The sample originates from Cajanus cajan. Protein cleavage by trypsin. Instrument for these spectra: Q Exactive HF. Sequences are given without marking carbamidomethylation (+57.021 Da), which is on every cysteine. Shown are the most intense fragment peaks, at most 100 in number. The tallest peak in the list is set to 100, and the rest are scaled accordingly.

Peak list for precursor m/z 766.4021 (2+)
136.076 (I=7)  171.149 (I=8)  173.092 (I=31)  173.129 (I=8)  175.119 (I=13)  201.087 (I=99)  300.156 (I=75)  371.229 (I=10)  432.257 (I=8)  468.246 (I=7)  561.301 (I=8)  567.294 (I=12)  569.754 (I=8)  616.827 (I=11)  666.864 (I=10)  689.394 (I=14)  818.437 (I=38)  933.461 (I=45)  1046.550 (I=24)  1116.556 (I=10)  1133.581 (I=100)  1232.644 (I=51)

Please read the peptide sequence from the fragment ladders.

The 2+ precursor at m/z 766.4021 corresponds to a neutral mass of 1530.790 Da.

y series, C-terminal end first, starting from the mass of water plus a proton (19.018):
y1 175.119: +156.101 = R
y? 432.257: +257.138 = maybe E + K, or R + T; order not shown
y? 561.301: +129.044 = E
y? 689.394: +128.093 = K
y? 818.437: +129.043 = E
y? 933.461: +115.024 = D
y? 1046.550: +113.089 = L/I
y? 1133.581: +87.031 = S
y? 1232.644: +99.063 = V
Beyond the last y ion, up to the whole peptide (MH+): 299.15 = maybe L/I + W; order not shown

Reading from the N-terminal end, the b series starts at a proton (1.007):
b2 201.087: +200.080 = maybe A + E; order not shown
b3 300.156: +99.069 = V

Sequence with mass gaps: [200.080 Da]VVSLDEKE[257.138 Da]R. L is written for L/I.

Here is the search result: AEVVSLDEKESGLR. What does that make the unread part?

200.080: AE, 200.080 by calculation
257.138: SGL, 257.138 by calculation
The peptide's calculated mass is 1530.789 Da.

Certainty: firm
Assigned peaks:
1133.58 → y10+
201.09 → b2+
300.16 → b3+
1232.64 → y11+
933.46 → y8+
818.44 → y7+
173.09 → a2+
1046.55 → y9+
689.39 → y6+
175.12 → y1+
567.29 → y10++
616.83 → y11++
1116.56 → y10-NH3+
561.30 → y5+
432.26 → y4+
468.25 → b5-H2O+